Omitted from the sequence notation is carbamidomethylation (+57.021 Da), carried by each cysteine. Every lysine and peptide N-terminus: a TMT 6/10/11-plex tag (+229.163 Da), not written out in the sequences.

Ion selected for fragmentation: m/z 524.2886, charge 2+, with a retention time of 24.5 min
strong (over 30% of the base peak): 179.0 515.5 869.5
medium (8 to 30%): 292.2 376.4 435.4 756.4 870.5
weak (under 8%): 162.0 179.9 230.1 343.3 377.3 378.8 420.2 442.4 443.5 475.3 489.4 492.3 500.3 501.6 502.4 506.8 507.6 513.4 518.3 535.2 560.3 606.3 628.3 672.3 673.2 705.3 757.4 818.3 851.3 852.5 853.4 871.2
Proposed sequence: IVADQLC (0.50) / LVADQLC (0.50)
Observed mass: 1046.563 Da
Annotation for the first candidate:
* 162.0 = y1-NH3
* 179.0 = y1
* 292.2 = y2
* 343.3 = b1
* 420.2 = y3
* 442.4 = b2
* 513.4 = b3
* 515.5 = prec-H2O(2+)
* 535.2 = y4
* 606.3 = y5
* 628.3 = b4
* 705.3 = y6
* 756.4 = b5
* 757.4 = b5 M+1
* 852.5 = b6-NH3
* 853.4 = b6-NH3 M+1
* 869.5 = b6
* 870.5 = b6 M+1

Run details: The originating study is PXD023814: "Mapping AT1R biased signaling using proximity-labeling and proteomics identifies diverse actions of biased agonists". Organism of origin: Homo sapiens. The sample: material: cells (streptavidin-enriched proximity-labeled proteins); genotype: doxycycline-inducible AT1R-APEX overexpression; extract: biotin-streptavidin enrichment; method: TMT multiplexed labeling, Orbitrap. Proteins were cut into peptides with trypsin. Fragmented by CID. The fragment scans are low resolution (about ±0.5 m/z).